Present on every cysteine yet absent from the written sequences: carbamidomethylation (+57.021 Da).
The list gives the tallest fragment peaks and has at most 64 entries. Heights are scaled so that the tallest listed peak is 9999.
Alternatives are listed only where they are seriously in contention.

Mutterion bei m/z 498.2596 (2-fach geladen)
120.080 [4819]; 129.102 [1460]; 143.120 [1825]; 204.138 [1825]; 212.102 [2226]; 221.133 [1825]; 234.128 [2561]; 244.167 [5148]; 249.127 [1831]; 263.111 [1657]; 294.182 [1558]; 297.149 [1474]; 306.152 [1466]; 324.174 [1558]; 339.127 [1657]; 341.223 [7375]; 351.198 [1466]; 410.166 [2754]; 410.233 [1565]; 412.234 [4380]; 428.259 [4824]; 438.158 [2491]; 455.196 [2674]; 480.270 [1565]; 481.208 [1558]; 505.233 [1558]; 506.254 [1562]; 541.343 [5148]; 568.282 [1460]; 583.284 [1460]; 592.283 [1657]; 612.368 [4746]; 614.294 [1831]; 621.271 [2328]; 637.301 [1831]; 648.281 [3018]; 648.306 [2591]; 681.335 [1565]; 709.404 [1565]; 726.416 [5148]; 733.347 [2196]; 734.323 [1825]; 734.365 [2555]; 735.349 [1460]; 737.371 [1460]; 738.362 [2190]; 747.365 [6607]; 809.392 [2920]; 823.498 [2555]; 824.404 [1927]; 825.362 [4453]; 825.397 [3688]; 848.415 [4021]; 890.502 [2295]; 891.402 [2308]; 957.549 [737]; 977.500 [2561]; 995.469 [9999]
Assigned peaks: [(244.167, "y2+"), (341.223, "y3+"), (410.233, "y4-H2O+"), (412.234, "y8++"), (428.259, "y4+"), (438.158, "b5-NH3+"), (455.196, "b5+"), (541.343, "y5+"), (568.282, "b6+"), (612.368, "y6+"), (637.301, "b7-H2O+"), (709.404, "y7-NH3+"), (726.416, "y7+"), (734.365, "b8-H2O+"), (735.349, "b8-NH3+")]
Call: DGPNALSPPK
Reliability: high
PTMs: none; Elemental formula: C43H70N12O15; Cleavages seen: 7 of 9; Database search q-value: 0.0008; Precursor neutral mass: 994.505 Da; Residues the ladder does not order: D1-G2, P9-K10

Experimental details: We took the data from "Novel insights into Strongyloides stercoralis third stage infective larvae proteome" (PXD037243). Sample species: Strongyloides stercoralis. The sample: material: infective third-stage larvae (iL3); time: 3 days agar plate culture; extract: RapiGest SF in TEAB lysate, tryptic digest. The proteins were cleaved with trypsin. Data were collected on TripleTOF 5600.